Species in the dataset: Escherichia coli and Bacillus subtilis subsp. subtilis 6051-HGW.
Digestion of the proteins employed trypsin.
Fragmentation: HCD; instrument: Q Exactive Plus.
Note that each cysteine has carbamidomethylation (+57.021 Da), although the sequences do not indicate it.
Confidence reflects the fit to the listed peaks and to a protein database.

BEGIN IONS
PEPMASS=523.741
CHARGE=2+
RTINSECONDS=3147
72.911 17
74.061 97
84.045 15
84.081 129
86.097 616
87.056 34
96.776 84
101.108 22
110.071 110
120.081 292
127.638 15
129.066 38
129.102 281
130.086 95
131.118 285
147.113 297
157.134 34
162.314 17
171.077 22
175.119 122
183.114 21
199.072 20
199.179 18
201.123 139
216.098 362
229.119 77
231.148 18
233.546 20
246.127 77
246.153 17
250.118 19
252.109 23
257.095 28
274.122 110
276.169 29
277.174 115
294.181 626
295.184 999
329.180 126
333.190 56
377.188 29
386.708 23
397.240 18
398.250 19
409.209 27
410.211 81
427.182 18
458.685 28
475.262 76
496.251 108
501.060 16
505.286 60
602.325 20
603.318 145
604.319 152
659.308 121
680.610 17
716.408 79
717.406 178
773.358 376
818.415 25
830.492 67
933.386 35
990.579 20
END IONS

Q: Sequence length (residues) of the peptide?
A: A total of 8 residues.

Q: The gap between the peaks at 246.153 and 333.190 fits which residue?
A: The peaks are 87.037 apart, matching serine (S) with residue mass 87.032.

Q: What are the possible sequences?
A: LCNYYSAR
Confidence: 99%

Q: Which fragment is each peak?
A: 175.119 is y1, 246.153 is y2, 333.190 is y3, 496.251 is y4, 659.308 is y5, 773.358 is y6, 933.386 is y7, 274.122 is b2, 458.685 is y7-17^2+, 246.127 is a2, 86.097 is Imm-L/I, 87.056 is Imm-N

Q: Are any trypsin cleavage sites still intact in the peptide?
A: Count: 0.